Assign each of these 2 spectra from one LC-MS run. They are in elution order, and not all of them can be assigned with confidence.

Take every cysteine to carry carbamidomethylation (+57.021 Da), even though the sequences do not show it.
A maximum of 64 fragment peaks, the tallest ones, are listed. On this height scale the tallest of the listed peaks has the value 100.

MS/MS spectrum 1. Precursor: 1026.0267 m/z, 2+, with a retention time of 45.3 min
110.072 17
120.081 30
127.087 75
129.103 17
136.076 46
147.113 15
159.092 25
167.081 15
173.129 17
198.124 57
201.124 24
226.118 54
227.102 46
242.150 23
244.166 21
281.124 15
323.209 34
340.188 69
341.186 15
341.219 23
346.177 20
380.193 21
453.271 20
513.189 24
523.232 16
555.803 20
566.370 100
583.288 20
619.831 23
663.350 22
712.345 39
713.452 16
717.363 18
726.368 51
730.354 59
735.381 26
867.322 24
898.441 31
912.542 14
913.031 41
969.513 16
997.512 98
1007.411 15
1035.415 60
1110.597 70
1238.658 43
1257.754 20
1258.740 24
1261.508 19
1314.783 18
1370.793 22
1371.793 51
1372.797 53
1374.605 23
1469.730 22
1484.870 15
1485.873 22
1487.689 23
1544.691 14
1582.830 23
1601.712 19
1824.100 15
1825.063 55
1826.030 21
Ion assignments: nothing assigned
Top candidate: no confident match

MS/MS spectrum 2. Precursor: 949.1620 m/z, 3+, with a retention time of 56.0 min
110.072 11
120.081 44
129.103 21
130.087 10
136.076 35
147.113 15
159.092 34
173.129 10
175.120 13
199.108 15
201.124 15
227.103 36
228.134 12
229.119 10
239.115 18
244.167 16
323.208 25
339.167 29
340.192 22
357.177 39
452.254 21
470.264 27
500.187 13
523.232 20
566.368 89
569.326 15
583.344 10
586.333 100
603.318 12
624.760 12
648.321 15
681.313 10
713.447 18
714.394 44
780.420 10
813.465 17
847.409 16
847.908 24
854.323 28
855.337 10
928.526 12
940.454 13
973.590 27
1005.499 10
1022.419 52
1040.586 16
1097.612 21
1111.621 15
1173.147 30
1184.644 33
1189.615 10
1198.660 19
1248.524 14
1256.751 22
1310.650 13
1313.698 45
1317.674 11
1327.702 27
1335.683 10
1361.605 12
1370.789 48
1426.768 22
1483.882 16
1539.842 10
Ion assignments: nothing assigned
Top candidate: unassigned

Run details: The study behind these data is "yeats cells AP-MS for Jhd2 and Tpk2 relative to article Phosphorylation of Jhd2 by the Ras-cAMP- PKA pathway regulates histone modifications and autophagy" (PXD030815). Sample from Saccharomyces cerevisiae. The digestion used trypsin. Acquisition: HCD on Q Exactive HF.